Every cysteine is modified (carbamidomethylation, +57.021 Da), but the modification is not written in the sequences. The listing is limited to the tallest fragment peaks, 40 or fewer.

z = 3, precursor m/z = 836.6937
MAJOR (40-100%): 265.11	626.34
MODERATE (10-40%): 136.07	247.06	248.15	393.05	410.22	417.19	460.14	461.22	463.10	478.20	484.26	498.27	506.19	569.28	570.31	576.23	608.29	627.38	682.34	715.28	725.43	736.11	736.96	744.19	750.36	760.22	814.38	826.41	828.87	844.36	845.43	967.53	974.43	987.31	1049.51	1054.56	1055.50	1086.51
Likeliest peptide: EYADFMKPEEM(+15.99)M(+15.99)EYLSSFTK
Confidence: 0.40
Competing matches: EYADFM(+15.99)KPEEMM(+15.99)EYLSSFTK, 0.25; EYADFM(+15.99)KPEEM(+15.99)MEYLSSFTK, 0.25
The doubt is over which residue is modified.
Protein match: 4-hydroxybenzoate brominase (decarboxylating) (Tery_3826, Q10Y04)
Location: 70-89
Taxon: Trichodesmium erythraeum
Interpreted peaks for the leading candidate: 136.07: immonium Y, 265.11: a2, 461.22: b4-H2O, 569.28: y5, 608.29: b5-H2O, 626.34: b5, 627.38: b5 isotope, 682.34: y6, 845.43: y7, 974.43: y8

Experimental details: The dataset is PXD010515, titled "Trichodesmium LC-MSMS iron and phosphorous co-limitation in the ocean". Species: Trichodesmium erythraeum IMS101. The protease here was trypsin. The mass spectrometer used for acquisition was Orbitrap Fusion. Fragment masses are of low resolution, good to about 0.5 m/z.